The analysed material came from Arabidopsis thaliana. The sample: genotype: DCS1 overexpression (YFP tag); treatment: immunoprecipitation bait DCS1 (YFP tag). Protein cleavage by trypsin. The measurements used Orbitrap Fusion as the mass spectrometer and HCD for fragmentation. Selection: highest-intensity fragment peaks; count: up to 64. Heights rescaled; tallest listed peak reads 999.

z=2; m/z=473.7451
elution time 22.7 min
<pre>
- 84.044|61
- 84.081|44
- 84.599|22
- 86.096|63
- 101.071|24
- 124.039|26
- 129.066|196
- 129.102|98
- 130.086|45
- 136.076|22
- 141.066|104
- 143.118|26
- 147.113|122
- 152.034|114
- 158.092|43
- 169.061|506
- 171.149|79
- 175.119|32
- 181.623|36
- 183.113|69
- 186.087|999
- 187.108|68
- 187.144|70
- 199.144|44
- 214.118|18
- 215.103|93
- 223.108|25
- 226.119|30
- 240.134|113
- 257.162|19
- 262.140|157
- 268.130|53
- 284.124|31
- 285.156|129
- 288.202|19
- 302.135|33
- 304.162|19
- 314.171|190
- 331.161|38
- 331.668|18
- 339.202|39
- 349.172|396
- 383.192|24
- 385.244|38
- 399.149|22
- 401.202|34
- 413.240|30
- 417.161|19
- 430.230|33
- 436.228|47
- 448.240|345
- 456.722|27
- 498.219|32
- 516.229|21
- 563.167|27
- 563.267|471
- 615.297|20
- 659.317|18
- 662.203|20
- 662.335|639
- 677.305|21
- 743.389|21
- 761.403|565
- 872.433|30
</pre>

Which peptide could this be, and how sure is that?
GQVVDVSDK (prob. 99%)

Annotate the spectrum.
186.087 b2 | 662.335 y6 | 761.403 y7 | 169.061 b2-NH3 | 563.267 y5 | 349.172 y3 | 448.240 y4 | 314.171 int(VVD) | 262.140 y2 | 285.156 b3 | 147.113 y1 | 129.102 y1-H2O | 215.103 int(VD) | 171.149 int(VV-CO) | 187.108 int(VS) | 84.044 immonium Q-NH3 | 268.130 b3-NH3 | 436.228 y8-H2O++ | 130.086 y1-NH3 | 84.081 immonium K-NH3 | 199.144 int(VV) | 158.092 a2 | 331.161 y3-H2O | 401.202 int(VDVS) | 430.230 y4-H2O | 302.135 int(DVS) | 284.124 int(DVS-H2O) | 872.433 y8-NH3 | 413.240 int(VVDV) | 101.071 immonium Q | 743.389 y7-H2O | 417.161 int(DVSD) | 257.162 a3 | 331.668 y6++

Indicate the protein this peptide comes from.
Magnesium-chelatase subunit ChlH, chloroplastic (CHLH, Q9FNB0), residues 897 to 905; number of other genes with the same peptide: 1.

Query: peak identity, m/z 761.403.
The ion y7 gives the peak at m/z 761.403; it corresponds to the last 7 residues (VVDVSDK), charge 1+.

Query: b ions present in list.
b2 and b3.